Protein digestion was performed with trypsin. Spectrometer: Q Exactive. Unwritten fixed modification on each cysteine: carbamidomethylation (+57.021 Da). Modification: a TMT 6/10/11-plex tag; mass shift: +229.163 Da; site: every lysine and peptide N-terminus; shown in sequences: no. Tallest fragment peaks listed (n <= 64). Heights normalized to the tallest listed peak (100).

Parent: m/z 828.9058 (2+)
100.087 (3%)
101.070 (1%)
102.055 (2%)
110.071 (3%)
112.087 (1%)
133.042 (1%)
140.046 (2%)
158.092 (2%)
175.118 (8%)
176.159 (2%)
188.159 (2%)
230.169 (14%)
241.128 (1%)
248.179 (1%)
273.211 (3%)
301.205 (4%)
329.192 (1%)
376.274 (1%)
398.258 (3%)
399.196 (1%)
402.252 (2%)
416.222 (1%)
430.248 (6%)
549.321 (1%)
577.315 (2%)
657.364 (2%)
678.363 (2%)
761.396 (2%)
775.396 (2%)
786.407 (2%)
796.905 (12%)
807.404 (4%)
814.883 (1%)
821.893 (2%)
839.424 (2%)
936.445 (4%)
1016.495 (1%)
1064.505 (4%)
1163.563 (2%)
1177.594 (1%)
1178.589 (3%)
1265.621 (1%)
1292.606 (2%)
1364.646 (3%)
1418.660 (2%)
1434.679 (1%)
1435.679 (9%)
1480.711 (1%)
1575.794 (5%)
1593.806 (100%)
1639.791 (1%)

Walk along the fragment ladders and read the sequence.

Precursor neutral mass is 1655.797 Da (m/z 828.9058, charge state 2+).

b series, reading in from the N-terminus, initial value a proton (1.007):
b1 301.205: +300.198 = A with the terminal +229.16
b2 430.248: +129.043 = E
b3 577.315: +147.067 = F
b4 678.363: +101.048 = T
b5 807.404: +129.041 = E
b6 936.445: +129.041 = E
b7 1064.505: +128.060 = Q
b8 1177.594: +113.089 = L/I
Beyond the last b ion, up to the whole peptide (MH+, less water): 461.20 = a gap that this step does not resolve

What the steps support is AEFTEEQL(461.20 Da); they leave the rest open. Any L could be I.

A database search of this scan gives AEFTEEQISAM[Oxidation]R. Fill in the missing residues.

The gap of 461.20 is SAM[Oxidation]R, calculated 461.206.
Its calculated mass is 1655.803 Da, and the precursor gives 1655.797.

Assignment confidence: secure, 99%
Peaks accounted for: 101.070 is imm Q, 102.055 is imm E, 112.087 is imm R-NH3, 158.092 is y1-NH3, 175.118 is y1, 230.169 is tag ion, 273.211 is a1, 301.205 is b1, 329.192 is y3-CH4SO, 402.252 is a2, 416.222 is y4-CH4SO, 430.248 is b2, 549.321 is a3, 577.315 is b3, 657.364 is y6-CH4SO, 678.363 is b4, 786.407 is y7-CH4SO, 796.905 is precursor-CH4SO++, 807.404 is b5, 936.445 is b6, 1016.495 is y9-CH4SO, 1064.505 is b7, 1163.563 is y10-CH4SO, 1177.594 is b8, 1292.606 is y11-CH4SO